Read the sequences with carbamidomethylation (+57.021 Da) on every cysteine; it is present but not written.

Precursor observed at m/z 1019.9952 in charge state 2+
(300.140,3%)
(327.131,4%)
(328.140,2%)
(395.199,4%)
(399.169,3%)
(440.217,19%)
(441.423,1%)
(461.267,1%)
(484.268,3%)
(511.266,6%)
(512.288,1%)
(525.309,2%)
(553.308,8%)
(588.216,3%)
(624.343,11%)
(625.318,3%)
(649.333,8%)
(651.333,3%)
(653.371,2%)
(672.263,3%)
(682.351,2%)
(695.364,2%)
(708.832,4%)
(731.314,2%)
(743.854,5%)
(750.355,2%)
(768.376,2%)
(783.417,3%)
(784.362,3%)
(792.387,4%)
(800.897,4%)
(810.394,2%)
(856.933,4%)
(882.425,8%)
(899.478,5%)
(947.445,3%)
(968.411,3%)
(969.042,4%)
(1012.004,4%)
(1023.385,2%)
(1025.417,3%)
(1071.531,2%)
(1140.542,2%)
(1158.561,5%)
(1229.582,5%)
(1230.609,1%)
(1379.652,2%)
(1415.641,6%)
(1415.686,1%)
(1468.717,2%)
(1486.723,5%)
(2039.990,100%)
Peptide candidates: {"YYIIAGEASGDLHGSNLMK": "99%"}
Mods: none
Molecular formula: C90H139N23O29S
Error: -3.5 ppm
Bonds covered: 9 of 18
Interpreted peaks:
440.217	b3
624.343	b5
553.308	b4
649.333	y6
1415.641	y14
743.854	y15^2+
1158.561	y11
899.478	y8
1486.723	y15
1229.582	y12
327.131	b2
856.933	y17^2+
792.387	b7-H2O
1071.531	y10
810.394	b7
768.376	y7-H2O
1140.542	b11
525.309	a4

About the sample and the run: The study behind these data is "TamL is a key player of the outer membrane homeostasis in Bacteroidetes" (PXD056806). The sample comes from Flavobacterium johnsoniae. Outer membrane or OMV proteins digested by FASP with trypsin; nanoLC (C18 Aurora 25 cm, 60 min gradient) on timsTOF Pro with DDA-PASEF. Sample conditions: medium: CYE medium. Proteins were proteolysed with trypsin. The data come from timsTOF Pro.